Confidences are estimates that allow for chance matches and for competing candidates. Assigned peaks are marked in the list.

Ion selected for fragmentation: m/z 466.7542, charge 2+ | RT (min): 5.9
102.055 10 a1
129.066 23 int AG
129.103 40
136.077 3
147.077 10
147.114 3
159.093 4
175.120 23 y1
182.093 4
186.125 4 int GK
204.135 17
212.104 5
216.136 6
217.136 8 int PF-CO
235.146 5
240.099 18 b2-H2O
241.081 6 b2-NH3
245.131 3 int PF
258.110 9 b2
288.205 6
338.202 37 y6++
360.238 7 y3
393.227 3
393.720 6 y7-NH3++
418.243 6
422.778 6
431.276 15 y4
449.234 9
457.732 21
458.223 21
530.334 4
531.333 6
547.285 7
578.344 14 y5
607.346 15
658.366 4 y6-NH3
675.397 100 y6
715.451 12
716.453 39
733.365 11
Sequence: EQPFAGKR - 99%
Mods: none; Mass error: +6.7 ppm; Intensity explained: 52%; Bond coverage: 5 of 7; Protein's organism: Acididesulfobacillus acetoxydans; Order not shown by the fragments: E1-Q2, G6-K7

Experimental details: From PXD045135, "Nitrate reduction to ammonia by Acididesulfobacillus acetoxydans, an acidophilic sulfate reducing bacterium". Sample source (organism): Acididesulfobacillus acetoxydans. Protein cleavage by trypsin. The mass spectrometer used was Orbitrap Exploris 480, with HCD as the fragmentation method.